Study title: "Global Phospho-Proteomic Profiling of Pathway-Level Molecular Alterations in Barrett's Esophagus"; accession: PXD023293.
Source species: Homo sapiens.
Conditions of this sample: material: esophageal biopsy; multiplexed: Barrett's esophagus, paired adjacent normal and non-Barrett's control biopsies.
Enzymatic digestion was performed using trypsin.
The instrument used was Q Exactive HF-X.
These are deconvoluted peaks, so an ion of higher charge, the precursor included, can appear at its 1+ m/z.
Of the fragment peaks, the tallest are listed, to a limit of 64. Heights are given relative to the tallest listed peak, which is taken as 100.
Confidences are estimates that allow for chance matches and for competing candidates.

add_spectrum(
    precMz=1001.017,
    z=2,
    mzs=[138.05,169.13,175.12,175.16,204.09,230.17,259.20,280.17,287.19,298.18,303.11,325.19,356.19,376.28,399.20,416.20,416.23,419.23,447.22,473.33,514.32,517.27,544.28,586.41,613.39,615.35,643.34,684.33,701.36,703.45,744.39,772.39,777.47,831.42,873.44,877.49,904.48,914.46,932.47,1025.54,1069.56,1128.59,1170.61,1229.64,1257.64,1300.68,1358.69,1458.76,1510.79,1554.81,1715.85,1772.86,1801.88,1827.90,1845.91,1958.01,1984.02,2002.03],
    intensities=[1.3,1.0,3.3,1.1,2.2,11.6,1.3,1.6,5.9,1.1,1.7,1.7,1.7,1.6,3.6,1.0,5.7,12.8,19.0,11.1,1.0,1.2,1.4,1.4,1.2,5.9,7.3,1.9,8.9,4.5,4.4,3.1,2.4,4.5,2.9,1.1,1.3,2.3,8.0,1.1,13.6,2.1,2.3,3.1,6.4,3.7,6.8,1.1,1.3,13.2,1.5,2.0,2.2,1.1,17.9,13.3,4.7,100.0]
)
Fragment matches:
y(1)+ +R: 175.12
y(4)+ +PSG: 416.23
y(5)+ +T: 517.27
y(7)+ +PS: 701.36
y(8)+ +A: 772.39
y(9)+ +T: 873.44
y(11)+ +PV: 1069.56
y(12)+ +T: 1170.61
y(13)+ +S: 1257.64
y(14)+ +T: 1358.69
y(16)+ +PV: 1554.81
b(1)+ +(tmt)-G: 287.19
b(2)+ +C(cam): 447.22
b(3)+ +P: 544.28
b(4)+ +V: 643.34
b(5)+ +T: 744.39
b(6)+ +S: 831.42
b(7)+ +T: 932.47
b(9)+ +PV: 1128.59
b(10)+ +T: 1229.64
b(11)+ +A: 1300.68
y(4)-NH3+: 399.20
y(7)-NH3+: 684.33
b(7)-H2O+: 914.46
a(1)+: 259.20
a(2)+: 419.23
a(4)+: 615.35
a(7)+: 904.48
int PVT-H2O: 280.17
int PVT: 298.18
intact tag: 230.17
Possible identities: {"(tmt)-GC(cam)PVTSTPVTAPSTPSGR": "confident"}
Mods: a TMT 6/10/11-plex tag on the N-terminus and carbamidomethylation on C2; Calculated monoisotopic mass: 2000.0200 Da; Explained intensity: 48%; Backbone bonds with an ion: 13 of 17; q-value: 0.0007; Protein match: Mucin-5AC (MUC5AC, P98088); Taxon: Homo sapiens; Order not shown by the fragments: P8-V9, P12-S13, P15-G17